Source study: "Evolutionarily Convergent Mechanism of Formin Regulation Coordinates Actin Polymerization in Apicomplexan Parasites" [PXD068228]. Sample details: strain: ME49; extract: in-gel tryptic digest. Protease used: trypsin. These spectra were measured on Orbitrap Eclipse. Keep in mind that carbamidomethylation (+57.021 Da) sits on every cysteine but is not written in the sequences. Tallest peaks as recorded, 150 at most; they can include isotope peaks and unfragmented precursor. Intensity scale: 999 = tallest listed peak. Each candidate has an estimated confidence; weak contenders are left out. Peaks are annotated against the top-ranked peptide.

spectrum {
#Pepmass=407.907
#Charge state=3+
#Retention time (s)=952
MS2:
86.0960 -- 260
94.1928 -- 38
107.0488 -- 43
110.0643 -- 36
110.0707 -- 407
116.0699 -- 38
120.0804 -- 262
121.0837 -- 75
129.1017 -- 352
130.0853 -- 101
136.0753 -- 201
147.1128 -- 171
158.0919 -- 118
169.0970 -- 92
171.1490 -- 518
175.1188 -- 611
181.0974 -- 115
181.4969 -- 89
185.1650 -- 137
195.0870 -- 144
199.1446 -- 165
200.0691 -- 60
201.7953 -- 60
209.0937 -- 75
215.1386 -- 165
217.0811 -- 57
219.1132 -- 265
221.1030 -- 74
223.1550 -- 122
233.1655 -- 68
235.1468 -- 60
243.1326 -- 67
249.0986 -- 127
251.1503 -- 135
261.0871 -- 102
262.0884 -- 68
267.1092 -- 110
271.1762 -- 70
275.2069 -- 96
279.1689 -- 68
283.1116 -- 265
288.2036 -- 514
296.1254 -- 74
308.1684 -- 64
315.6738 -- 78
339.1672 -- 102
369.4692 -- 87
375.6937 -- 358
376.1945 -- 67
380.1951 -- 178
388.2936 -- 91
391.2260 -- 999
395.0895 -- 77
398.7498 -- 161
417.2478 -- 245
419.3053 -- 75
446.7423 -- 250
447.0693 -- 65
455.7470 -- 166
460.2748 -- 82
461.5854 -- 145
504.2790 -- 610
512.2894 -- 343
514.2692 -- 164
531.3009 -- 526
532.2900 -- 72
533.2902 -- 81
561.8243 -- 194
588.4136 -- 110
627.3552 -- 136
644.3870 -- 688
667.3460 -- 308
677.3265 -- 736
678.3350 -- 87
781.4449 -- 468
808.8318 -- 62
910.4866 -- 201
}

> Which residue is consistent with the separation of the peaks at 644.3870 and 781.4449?
The difference is 137.0579, which corresponds to histidine (H), residue mass 137.0589.

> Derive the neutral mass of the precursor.
Computed: 1220.699 Da. Method: (m/z − 1.00728) × 3.

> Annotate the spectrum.
175.12 y1 +R, 531.30 y4 +NNK, 644.39 y5 +L, 781.44 y6 +H, 391.23 y6^2+, 910.49 y7 +E, 455.75 y7^2+, 512.29 y8^2+ +L, 561.82 y9^2+ +V, 199.14 b2 +VV, 158.09 y1-NH3, 514.27 y4-NH3, 627.36 y5-NH3, 446.74 y7-H2O^2+, 171.15 a2, 215.14 LE-CO internal, 223.16 HL-CO internal, 243.13 LE internal, 249.10 EH-H2O internal, 251.15 HL internal, 267.11 EH internal, 380.20 LEH internal, 86.10 immonium L/I, 110.07 immonium H

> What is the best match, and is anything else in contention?
1. VVLEHLNNKR [99%]

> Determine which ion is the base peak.
That's y6^2+ at m/z 391.2260, in other words the last 6 residues (HLNNKR), charge 2+.